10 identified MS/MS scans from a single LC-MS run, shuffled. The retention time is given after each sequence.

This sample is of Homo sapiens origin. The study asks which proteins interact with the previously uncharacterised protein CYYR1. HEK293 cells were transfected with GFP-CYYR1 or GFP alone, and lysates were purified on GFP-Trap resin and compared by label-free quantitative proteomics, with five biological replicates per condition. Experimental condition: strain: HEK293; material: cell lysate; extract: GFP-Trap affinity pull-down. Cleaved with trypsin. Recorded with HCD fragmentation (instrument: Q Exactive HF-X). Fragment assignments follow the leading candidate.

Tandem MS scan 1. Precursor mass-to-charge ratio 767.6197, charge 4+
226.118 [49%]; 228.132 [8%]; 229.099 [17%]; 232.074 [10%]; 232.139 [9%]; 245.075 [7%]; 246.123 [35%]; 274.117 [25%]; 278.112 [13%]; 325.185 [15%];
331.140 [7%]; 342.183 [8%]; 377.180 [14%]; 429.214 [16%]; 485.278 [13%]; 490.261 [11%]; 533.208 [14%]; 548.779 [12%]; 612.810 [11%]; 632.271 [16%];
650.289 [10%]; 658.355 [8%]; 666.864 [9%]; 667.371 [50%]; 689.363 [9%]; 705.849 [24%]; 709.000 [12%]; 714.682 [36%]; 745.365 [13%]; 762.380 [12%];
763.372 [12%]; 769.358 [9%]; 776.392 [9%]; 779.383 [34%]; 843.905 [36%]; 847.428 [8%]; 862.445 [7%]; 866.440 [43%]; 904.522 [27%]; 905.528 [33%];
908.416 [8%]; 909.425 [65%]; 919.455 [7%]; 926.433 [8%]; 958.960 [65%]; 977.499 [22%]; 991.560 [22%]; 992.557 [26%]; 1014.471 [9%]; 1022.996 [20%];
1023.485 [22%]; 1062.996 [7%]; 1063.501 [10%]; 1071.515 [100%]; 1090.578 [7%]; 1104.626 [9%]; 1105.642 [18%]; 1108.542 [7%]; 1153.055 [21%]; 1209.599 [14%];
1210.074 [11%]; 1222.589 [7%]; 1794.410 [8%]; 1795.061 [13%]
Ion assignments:
548.779	y(9)^2+
612.810	y(10)^2+ +Q
705.849	y(11)^2+ +W
779.383	y(12)^2+ +F
843.905	y(13)^2+ +E
909.425	y(14)^2+ +M
958.960	y(15)^2+ +V
1022.996	y(16)^2+ +Q
1071.515	y(17)^2+ +P
714.682	y(17)^3+
1153.055	y(18)^2+ +Y
1209.599	y(19)^2+ +L
274.117	b(2) +SW
331.140	b(3) +G
650.289	b(6) +GYV
763.372	b(7) +L
926.433	b(8) +Y
1023.485	b(9) +P
1014.471	y(16)-NH3^2+
1062.996	y(17)-NH3^2+
533.208	b(5)-H2O
632.271	b(6)-H2O
745.365	b(7)-H2O
908.416	b(8)-H2O
246.123	a(2)
226.118	internal-PQ
228.132	internal-QV
278.112	internal-GGY
325.185	internal-PQV
377.180	internal-GGYV
485.278	internal-TNRL
1063.501	y(17)-NH3^2+ M+1
Peptide: SWGGYVLYPQVMEFWQGQTNRLHDR (prob. 0.99)
tR = 85.5 min

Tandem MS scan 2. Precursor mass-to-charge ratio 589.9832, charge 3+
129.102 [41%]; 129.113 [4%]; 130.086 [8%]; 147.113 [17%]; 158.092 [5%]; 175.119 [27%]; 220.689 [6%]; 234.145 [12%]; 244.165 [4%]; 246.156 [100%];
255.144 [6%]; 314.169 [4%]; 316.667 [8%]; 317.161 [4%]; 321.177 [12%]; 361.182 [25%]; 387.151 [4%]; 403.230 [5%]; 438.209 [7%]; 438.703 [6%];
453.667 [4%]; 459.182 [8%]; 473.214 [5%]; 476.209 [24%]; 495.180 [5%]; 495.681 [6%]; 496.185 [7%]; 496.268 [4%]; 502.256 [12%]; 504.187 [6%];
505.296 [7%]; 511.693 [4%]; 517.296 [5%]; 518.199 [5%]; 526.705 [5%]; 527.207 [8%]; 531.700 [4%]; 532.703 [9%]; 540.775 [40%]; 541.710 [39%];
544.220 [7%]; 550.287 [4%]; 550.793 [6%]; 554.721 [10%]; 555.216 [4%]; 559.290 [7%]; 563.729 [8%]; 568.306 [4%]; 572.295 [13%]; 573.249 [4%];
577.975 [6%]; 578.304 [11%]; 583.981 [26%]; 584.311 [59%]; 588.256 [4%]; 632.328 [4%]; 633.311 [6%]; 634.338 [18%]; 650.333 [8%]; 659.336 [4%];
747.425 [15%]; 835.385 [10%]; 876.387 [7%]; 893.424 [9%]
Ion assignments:
147.113	y(1) +K
234.145	y(2) +S
321.177	y(3) +S
505.296	y(5) +AL
634.338	y(6) +E
747.425	y(7) +I
650.333	b(5)
893.424	b(7) +QD
632.328	b(10)^2+ +KIE
129.102	y(1)-H2O
130.086	y(1)-NH3
517.296	b(4)-H2O
633.311	b(5)-NH3
316.667	b(5)-H2O^2+
317.161	b(5)-NH3^2+
876.387	b(7)-NH3
438.209	b(7)-H2O^2+
438.703	b(7)-NH3^2+
502.256	b(8)-H2O^2+
559.290	b(9)-NH3^2+
659.336	b(11)-NH3^2+
583.981	p-H2O^3+
584.311	p-NH3^3+
314.169	internal-IEA
129.113	immonium R
Peptide: QHRLDQDKIEALSSK (prob. 0.99)
tR = 26.1 min

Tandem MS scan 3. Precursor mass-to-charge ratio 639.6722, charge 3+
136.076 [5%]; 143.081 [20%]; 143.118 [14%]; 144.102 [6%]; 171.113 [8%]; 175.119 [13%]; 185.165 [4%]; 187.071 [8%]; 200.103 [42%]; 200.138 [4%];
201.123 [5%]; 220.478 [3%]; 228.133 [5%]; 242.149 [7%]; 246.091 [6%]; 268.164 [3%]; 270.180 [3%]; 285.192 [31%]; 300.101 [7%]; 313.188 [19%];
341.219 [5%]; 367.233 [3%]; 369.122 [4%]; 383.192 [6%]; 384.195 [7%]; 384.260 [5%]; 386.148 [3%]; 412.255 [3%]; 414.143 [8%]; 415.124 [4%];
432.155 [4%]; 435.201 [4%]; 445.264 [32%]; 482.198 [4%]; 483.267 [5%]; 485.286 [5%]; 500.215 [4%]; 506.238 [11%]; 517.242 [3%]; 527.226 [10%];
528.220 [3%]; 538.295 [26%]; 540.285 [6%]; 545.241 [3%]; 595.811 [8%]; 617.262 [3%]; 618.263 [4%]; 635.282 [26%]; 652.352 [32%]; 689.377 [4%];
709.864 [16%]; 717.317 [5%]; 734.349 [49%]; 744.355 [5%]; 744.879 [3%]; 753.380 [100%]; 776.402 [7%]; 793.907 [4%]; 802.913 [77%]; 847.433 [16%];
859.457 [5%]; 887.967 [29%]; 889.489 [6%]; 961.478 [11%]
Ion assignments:
175.119	y(1) +R
445.264	y(8)^2+
538.295	y(10)^2+ +AD
595.811	y(11)^2+ +D
652.352	y(12)^2+ +L
709.864	y(13)^2+ +D
753.380	y(14)^2+ +S
802.913	y(15)^2+ +V
859.457	y(16)^2+ +L
887.967	y(17)^2+ +G
143.081	b(2) +AA
200.103	b(3) +G
313.188	b(4) +L
412.255	b(5) +V
793.907	y(15)-H2O^2+
285.192	a(4)
384.260	a(5)
143.118	internal-GL-CO
171.113	internal-GL
201.123	internal-LS
242.149	internal-AGL
270.180	internal-GLV
341.219	internal-AGLV
Peptide: AAGLVSDLDADSGLTLSRR (prob. 0.99)
Another precursor seems to contribute: EGMNIVEAMER/2 at m/z 639.79, with b(2) 187.071, b(4) 432.155, y(3) 435.201, y(4) 506.238, b(5) 545.241, y(5) 635.282, y(6) 734.349, y(7) 847.433, y(8) 961.478
tR = 61.3 min

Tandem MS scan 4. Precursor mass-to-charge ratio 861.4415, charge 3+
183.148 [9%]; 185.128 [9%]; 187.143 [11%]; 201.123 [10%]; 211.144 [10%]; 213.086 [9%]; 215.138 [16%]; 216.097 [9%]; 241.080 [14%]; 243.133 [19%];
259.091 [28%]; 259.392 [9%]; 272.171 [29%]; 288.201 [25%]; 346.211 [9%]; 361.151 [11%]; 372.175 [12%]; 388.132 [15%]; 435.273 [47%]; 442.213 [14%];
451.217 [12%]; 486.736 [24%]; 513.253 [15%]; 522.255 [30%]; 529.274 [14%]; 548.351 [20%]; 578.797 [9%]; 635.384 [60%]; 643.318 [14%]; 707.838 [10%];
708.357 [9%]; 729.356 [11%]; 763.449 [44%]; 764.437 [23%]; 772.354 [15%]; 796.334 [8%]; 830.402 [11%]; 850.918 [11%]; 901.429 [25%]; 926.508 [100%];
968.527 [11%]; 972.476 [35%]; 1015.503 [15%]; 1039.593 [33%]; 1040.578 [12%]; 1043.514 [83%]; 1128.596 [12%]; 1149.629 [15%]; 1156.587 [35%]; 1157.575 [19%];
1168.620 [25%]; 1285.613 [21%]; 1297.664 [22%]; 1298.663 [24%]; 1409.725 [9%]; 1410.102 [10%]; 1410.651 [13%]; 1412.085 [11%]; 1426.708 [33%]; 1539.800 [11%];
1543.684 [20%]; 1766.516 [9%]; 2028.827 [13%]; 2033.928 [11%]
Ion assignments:
288.201	y(2) +LR
435.273	y(3) +F
548.351	y(4) +L
635.384	y(5) +S
763.449	y(6) +Q
926.508	y(7) +Y
1039.593	y(8) +I
1168.620	y(9) +E
1297.664	y(10) +E
1426.708	y(11) +E
1539.800	y(12) +I
529.274	b(5)
729.356	b(7) +AE
830.402	b(8) +T
901.429	b(9) +A
451.217	b(9)^2+
972.476	b(10) +A
486.736	b(10)^2+
1043.514	b(11) +A
522.255	b(11)^2+
1156.587	b(12) +I
578.797	b(12)^2+
1285.613	b(13) +E
643.318	b(13)^2+
707.838	b(14)^2+ +E
1543.684	b(15) +E
772.354	b(15)^2+
442.213	b(9)-H2O^2+
513.253	b(11)-H2O^2+
1015.503	a(11)
1128.596	a(12)
185.128	internal-AI
201.123	internal-SL
215.138	internal-IE-CO
216.097	internal-QS
241.080	internal-EE-H2O
243.133	internal-IE
259.091	internal-EE
372.175	internal-IEE
388.132	internal-EEE
1298.663	y(10) M+1
Peptide: SRLGDAETAAAIEEEIYQSLFLR (prob. 0.99)
tR = 102.8 min

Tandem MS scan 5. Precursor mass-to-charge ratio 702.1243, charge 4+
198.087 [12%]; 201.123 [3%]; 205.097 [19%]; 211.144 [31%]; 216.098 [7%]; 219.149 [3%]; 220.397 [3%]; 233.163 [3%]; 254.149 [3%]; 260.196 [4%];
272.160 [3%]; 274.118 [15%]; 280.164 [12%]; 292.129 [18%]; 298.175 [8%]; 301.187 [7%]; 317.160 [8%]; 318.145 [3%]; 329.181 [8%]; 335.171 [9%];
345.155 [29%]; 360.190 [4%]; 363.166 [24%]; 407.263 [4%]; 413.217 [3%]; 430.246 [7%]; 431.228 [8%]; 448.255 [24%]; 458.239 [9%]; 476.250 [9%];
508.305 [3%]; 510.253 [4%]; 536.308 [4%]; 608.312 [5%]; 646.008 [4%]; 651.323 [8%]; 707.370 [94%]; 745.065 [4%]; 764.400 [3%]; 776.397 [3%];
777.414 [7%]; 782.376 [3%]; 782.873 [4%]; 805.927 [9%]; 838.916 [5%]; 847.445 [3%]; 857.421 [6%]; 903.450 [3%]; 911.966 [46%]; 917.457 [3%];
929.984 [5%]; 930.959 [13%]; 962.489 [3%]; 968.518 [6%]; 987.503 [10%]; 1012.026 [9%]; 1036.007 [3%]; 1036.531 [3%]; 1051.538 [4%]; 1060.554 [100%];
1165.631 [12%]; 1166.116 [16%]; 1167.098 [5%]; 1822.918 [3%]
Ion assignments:
260.196	y(2) +IK
407.263	y(3) +F
536.308	y(4) +E
805.927	y(13)^2+
1822.918	y(15) +PD
911.966	y(15)^2+
608.312	y(15)^3+
968.518	y(16)^2+ +L
646.008	y(16)^3+
1012.026	y(17)^2+ +S
1060.554	y(18)^2+ +P
707.370	y(18)^3+
745.065	y(19)^3+ +I
1165.631	y(20)^2+ +P
777.414	y(20)^3+
205.097	b(2) +FG
292.129	b(3) +S
363.166	b(4) +A
476.250	b(5) +I
903.450	y(15)-NH3^2+
1051.538	y(18)-H2O^2+
274.118	b(3)-H2O
345.155	b(4)-H2O
458.239	b(5)-H2O
335.171	a(4)
448.255	a(5)
198.087	internal-GSA-H2O
201.123	internal-SL
211.144	internal-IP
216.098	internal-GSA
254.149	internal-SAI-H2O
272.160	internal-SAI
280.164	internal-IPS-H2O
298.175	internal-IPS
329.181	internal-QVT
510.253	internal-PSLPD
Peptide: FGSAIPIPSLPDKQVTGRFEEEFIK (prob. 0.99)
tR = 79.2 min

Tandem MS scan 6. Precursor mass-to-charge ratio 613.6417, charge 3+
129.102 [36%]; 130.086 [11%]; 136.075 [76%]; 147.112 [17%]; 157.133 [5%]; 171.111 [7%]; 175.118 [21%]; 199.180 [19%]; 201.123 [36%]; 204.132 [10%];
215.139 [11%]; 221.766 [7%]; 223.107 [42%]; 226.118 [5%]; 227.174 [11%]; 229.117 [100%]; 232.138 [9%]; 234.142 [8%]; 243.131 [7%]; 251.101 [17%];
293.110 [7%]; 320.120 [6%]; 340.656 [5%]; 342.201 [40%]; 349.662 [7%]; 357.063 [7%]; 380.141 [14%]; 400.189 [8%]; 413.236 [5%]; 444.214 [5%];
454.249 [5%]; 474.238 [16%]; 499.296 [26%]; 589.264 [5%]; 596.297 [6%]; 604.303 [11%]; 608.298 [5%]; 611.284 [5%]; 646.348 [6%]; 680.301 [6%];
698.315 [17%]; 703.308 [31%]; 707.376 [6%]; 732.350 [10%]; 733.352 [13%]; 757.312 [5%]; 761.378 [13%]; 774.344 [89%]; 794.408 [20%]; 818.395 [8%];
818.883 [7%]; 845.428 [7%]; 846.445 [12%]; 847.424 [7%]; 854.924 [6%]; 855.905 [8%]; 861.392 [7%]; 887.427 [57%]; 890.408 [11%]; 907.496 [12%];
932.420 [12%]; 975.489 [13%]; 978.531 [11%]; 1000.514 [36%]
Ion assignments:
147.112	y(1) +K
204.132	y(2) +G
707.376	y(6)
794.408	y(7) +S
907.496	y(8) +I
454.249	y(8)^2+
978.531	y(9) +A
400.189	b(3) +RNE
611.284	b(5) +PN
698.315	b(6) +S
349.662	b(6)^2+
861.392	b(7) +Y
932.420	b(8) +A
818.395	b(14)^2+
129.102	y(1)-H2O
130.086	y(1)-NH3
680.301	b(6)-H2O
340.656	b(6)-H2O^2+
136.075	immonium Y
Peptide: RNEPNSYAISFRAEGK (prob. 0.99)
tR = 33.1 min

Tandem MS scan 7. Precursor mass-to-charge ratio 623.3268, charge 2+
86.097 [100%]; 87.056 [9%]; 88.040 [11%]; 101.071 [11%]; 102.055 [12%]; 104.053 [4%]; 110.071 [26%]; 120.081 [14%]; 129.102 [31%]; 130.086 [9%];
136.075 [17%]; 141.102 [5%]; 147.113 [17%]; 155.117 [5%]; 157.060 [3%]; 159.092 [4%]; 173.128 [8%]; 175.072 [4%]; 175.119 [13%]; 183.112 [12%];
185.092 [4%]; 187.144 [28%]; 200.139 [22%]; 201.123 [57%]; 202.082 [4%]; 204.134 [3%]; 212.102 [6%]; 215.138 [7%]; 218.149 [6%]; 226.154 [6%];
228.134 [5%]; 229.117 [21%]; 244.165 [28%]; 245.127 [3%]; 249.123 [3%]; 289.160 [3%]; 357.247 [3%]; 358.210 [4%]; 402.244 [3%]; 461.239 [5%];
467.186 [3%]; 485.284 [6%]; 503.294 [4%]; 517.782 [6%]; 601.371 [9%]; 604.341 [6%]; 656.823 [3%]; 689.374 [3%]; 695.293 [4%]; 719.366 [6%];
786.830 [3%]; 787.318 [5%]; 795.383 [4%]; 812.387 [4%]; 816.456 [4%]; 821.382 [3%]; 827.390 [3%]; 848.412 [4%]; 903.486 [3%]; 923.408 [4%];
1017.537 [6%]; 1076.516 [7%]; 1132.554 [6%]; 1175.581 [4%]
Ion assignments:
147.113	y(1) +K
244.165	y(2) +P
357.247	y(3) +L
601.371	y(5) +PF
816.456	y(7) +NT
903.486	y(8) +S
1017.537	y(9) +N
1132.554	y(10) +D
229.117	b(2) +ID
129.102	y(1)-H2O
130.086	y(1)-NH3
226.154	y(2)-H2O
201.123	a(2)
202.082	internal-NS
245.127	internal-PF
358.210	internal-PFL
86.097	immonium L/I
87.056	immonium N
88.040	immonium D
120.081	immonium F
Peptide: IDNSNTPFLPK (prob. 0.99)
tR = 51.7 min

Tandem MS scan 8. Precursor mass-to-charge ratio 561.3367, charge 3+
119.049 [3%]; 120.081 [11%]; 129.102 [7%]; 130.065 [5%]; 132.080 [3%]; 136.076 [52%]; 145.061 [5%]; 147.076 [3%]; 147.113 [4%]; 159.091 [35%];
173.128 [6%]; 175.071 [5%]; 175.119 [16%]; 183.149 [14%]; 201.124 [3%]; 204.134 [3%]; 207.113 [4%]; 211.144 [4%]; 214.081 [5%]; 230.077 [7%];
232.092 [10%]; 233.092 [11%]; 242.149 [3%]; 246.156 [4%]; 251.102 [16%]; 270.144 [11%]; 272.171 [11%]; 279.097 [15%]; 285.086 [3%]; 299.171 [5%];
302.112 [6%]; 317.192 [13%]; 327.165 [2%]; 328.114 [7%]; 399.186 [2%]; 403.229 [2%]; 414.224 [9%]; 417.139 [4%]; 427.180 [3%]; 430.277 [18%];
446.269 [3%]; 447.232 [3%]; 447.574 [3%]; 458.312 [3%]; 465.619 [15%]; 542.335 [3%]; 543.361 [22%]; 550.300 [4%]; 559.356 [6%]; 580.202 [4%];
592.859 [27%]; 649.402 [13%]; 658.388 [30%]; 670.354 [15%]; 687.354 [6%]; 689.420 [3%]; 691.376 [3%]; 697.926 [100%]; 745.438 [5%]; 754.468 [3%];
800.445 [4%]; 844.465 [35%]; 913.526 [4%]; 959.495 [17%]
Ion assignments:
175.119	y(1) +R
458.312	y(4) +AIV
542.335	y(9)^2+
592.859	y(10)^2+ +T
649.402	y(11)^2+ +I
697.926	y(12)^2+ +P
465.619	y(12)^3+
754.468	y(13)^2+ +I
175.071	b(2) +SS
689.420	y(12)-NH3^2+
270.144	b(3)-H2O
745.438	b(14)-H2O^2+
147.076	a(2)
Peptide: SSIPITVRQLEAIVR (prob. 0.99)
Another precursor seems to contribute: YDWDLLAAR/2 at m/z 561.78, with y(2) 246.156, b(2) 279.097, y(3) 317.192, y(4) 430.277, y(5) 543.361, b(4) 580.202, y(6) 658.388, y(7) 844.465, y(8) 959.495
tR = 73.2 min

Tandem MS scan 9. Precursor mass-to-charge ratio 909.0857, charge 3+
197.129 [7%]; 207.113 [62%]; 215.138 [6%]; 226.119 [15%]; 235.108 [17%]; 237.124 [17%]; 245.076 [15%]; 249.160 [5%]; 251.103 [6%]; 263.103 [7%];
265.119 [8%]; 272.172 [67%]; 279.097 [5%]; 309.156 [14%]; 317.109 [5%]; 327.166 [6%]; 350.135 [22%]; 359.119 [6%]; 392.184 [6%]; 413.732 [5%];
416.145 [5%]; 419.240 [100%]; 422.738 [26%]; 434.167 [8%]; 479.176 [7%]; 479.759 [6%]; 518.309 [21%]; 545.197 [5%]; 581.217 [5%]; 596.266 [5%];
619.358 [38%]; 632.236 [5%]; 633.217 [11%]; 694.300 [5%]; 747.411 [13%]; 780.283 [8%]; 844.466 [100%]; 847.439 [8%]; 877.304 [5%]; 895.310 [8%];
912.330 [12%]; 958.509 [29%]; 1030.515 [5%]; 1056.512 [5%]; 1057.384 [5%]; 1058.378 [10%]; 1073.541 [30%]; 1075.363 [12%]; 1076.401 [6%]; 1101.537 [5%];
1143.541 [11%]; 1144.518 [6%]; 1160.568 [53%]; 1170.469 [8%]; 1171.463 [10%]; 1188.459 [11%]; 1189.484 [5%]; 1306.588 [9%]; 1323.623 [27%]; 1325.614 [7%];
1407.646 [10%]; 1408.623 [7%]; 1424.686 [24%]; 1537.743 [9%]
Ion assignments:
272.172	y(2) +PR
419.240	y(3) +F
518.309	y(4) +V
619.358	y(5) +T
747.411	y(6) +Q
844.466	y(7) +P
422.738	y(7)^2+
958.509	y(8) +N
479.759	y(8)^2+
1073.541	y(9) +D
1160.568	y(10) +S
1323.623	y(11) +Y
1424.686	y(12) +T
235.108	b(2) +SF
350.135	b(3) +D
479.176	b(4) +E
912.330	b(8)
413.732	y(7)-H2O^2+
1056.512	y(9)-NH3
1143.541	y(10)-NH3
1407.646	y(12)-NH3
632.236	b(6)-H2O
633.217	b(6)-NH3
780.283	b(7)-NH3
895.310	b(8)-NH3
1057.384	b(9)-H2O
1058.378	b(9)-NH3
1170.469	b(10)-H2O
1171.463	b(10)-NH3
207.113	a(2)
197.129	internal-LT-H2O
215.138	internal-LT
226.119	internal-PQ
237.124	internal-TY-CO
245.076	internal-DE
251.103	internal-YS
263.103	internal-FD
265.119	internal-TY
279.097	internal-DY
309.156	internal-PQT-H2O
317.109	internal-SDN
327.166	internal-PQT
359.119	internal-DEN
392.184	internal-DYL
434.167	internal-NGFD
Peptide: SFDENGFDYLLTYSDNPQTVFPR (prob. 0.99)
tR = 99.1 min

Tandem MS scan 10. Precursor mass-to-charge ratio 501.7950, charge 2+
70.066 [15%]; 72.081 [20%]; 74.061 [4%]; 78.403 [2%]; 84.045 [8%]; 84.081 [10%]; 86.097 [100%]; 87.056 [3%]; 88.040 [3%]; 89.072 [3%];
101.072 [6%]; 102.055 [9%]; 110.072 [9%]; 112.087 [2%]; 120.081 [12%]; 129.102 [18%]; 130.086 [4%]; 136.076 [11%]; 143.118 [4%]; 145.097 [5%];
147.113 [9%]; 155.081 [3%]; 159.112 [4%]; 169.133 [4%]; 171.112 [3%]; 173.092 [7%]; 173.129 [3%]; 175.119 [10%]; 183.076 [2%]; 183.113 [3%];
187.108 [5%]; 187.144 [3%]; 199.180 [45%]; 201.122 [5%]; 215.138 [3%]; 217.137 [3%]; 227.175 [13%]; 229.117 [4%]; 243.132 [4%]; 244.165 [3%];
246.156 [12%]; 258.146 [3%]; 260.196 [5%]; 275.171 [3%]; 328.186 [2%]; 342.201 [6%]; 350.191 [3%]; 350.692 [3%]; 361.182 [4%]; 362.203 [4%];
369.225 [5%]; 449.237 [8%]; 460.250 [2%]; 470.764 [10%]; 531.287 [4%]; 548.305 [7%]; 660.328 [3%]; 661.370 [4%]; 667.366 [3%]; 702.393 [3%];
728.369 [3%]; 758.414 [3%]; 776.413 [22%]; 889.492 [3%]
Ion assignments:
147.113	y(1) +K
275.171	y(2) +Q
362.203	y(3) +S
449.237	y(4) +S
548.305	y(5) +V
776.413	y(7) +DI
889.492	y(8) +I
227.175	b(2) +LI
342.201	b(3) +D
129.102	y(1)-H2O
130.086	y(1)-NH3
258.146	y(2)-NH3
199.180	a(2)
159.112	internal-VS-CO
187.108	internal-VS
201.122	internal-ID-CO
229.117	internal-ID
328.186	internal-DIV
72.081	immonium V
84.045	immonium Q-NH3
84.081	immonium K-NH3
86.097	immonium L/I
88.040	immonium D
101.072	immonium Q
Peptide: LIDIVSSQK (prob. 0.99)
tR = 44.4 min